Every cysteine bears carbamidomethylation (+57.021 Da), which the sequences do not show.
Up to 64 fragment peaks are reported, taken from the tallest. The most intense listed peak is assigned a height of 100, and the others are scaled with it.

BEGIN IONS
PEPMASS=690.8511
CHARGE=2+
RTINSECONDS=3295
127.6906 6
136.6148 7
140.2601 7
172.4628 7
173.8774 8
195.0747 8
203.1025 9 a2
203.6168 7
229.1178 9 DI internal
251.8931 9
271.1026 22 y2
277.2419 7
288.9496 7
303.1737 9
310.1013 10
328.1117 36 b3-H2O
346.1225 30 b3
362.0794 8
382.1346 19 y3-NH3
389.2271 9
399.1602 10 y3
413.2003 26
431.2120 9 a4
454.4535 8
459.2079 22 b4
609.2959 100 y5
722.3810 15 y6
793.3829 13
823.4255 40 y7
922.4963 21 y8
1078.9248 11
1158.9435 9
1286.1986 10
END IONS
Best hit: ETDIVTLPIQHD
How sure: 99%
Modified residues: none
Molecular formula: C60H97N15O22
Calculated mass: 1379.6933 Da
Error: -4.1 ppm
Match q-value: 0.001
Observed mass: 1379.688 Da
Order taken from the database: E1-D3, P8-I9, H11-D12

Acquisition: Digestion was done with trypsin. Instrument and fragmentation method: Orbitrap Fusion Lumos, HCD.